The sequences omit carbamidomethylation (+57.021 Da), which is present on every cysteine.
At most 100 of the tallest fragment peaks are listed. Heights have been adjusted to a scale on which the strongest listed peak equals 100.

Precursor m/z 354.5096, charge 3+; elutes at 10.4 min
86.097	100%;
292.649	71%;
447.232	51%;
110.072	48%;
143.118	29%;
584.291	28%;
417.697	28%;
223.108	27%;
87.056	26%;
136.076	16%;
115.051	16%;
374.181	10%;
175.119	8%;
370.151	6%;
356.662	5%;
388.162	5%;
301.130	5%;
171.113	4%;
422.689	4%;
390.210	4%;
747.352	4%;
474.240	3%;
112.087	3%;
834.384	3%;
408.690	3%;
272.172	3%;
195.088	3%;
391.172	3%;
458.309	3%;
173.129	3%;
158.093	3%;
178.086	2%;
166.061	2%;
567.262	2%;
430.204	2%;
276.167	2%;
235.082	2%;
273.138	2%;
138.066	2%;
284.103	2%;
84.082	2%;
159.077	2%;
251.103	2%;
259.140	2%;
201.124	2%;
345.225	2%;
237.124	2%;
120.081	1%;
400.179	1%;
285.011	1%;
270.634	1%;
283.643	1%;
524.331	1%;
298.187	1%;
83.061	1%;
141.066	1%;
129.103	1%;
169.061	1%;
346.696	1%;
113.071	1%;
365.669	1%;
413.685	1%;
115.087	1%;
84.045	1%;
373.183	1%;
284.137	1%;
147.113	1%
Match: GGLSYHGNTR 99%
Modifications: none; Calculated monoisotopic mass: 1060.5050 Da; Precursor mass error: +1.8 ppm; Bond coverage: 8 of 9; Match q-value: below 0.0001; Measured neutral mass: 1060.507 Da
Ions assigned: 86.097 imm(L/I) | 87.056 a2 | 110.072 imm(H) | 112.087 imm(R-NH3) | 115.051 b2 | 136.076 imm(Y) | 143.118 internal GL-CO | 158.093 y1-NH3 | 171.113 internal GL | 173.129 internal LS-CO | 175.119 y1 | 195.088 internal HG | 201.124 internal LS | 223.108 internal SY-CO | 251.103 internal SY | 259.140 y2-NH3 | 276.167 y2 | 283.643 y5-H2O^2 | 284.137 y5-NH3^2 | 292.649 y5^2 | 301.130 internal YH | 365.669 y6-NH3^2 | 370.151 internal SYH-H2O | 373.183 y3-NH3 | 374.181 y6^2 | 388.162 internal SYH | 390.210 y3 | 408.690 y7-H2O^2 | 417.697 y7^2 | 430.204 y4-NH3 | 447.232 y4 | 474.240 y8^2 | 567.262 y5-NH3 | 584.291 y5 | 747.352 y6 | 834.384 y7

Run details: Proteolysis was carried out with trypsin. The method of fragmentation was HCD.